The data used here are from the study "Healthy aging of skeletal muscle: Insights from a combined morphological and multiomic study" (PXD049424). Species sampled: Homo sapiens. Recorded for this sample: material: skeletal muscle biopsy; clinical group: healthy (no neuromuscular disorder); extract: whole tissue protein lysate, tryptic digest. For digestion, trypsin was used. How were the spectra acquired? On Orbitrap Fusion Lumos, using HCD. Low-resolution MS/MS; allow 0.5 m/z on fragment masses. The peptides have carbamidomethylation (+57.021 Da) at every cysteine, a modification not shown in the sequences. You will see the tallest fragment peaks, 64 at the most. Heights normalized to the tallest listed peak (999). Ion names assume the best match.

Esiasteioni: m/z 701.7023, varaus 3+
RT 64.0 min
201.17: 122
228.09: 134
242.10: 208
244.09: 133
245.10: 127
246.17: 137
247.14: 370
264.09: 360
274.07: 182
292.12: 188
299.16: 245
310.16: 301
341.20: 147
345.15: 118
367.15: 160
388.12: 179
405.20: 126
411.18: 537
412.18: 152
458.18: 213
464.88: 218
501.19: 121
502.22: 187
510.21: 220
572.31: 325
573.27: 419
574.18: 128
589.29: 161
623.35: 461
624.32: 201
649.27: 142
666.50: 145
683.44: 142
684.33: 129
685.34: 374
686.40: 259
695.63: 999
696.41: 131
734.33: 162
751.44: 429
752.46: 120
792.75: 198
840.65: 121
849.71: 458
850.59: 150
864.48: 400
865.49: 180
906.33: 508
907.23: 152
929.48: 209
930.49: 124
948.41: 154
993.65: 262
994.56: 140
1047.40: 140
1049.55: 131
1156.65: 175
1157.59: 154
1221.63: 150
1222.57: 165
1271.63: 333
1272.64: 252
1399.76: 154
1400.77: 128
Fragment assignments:
310.16: y2 +YK
411.18: y3 +T
510.21: y4 +V
623.35: y5 +L
865.49: y7 +LQ[Deamidated]
849.71: y14²⁺
906.33: y15²⁺ +I
292.12: b2 +QY
405.20: b3 +I
274.07: b2-H2O
388.12: b3-NH3
501.19: b4-H2O
502.22: b4-NH3
572.31: b5-H2O
573.27: b5-NH3
685.34: b6-H2O
929.48: b8-NH3
464.88: b8-H2O²⁺
264.09: a2
695.63: prec-H2O³⁺
412.18: y3 isotope
574.18: b5-NH3 isotope
624.32: y5 isotope
930.49: b8-NH3 isotope
Candidate sequences:
#1 QYINAIKDYELQ[Deamidated]LVTYK 25%
#2 QYIN[Deamidated]AIKDYELQLVTYK 15%
Neutral mass: 2102.085 Da